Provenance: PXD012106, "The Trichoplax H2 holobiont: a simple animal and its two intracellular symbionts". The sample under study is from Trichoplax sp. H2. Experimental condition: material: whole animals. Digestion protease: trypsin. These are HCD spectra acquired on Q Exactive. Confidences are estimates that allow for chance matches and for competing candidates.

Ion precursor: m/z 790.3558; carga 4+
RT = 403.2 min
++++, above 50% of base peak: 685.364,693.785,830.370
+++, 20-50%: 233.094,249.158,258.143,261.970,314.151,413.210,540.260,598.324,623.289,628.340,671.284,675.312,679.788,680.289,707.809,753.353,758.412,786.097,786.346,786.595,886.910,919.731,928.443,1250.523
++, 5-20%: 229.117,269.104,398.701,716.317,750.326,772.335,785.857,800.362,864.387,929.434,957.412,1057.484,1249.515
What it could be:
#1 MTVAHMWYDNHIVEADTSEDQSGKHEK (0.99)
Theoretical neutral mass: 3157.3869 Da; Mass error: +2.3 ppm; Matched intensity: 74%; Residues the ladder does not order: M1-T2, V3-H5, M6-D9, V13-E14, A15-D16, T17-S18, D20-Q21, G23-K24, H25-K27
Assignments: y3 at 413.210, y5 at 598.324, y6 at 685.364, y8 at 928.443, y9 at 1057.484, y11^2 at 623.289, y13^2 at 716.317, y15^2 at 830.370, y16^2 at 886.910, y18^3 at 675.312, b2 at 233.094, b5 at 540.260, b10 at 1249.515, b11^2 at 693.785, b12^2 at 750.326, b14^2 at 864.387, b16^2 at 957.412, y2-H2O at 258.143, y7-NH3^2 at 398.701, y13-NH3^2 at 707.809, y14-NH3^2 at 772.335, b3-H2O at 314.151, precursor-H2O^4 at 785.857, precursor-NH3^4 at 786.097, internal VE at 229.117, internal HM at 269.104, precursor-NH3^4 isotope at 786.346, precursor-NH3^4 2nd isotope at 786.595, b10 isotope at 1250.523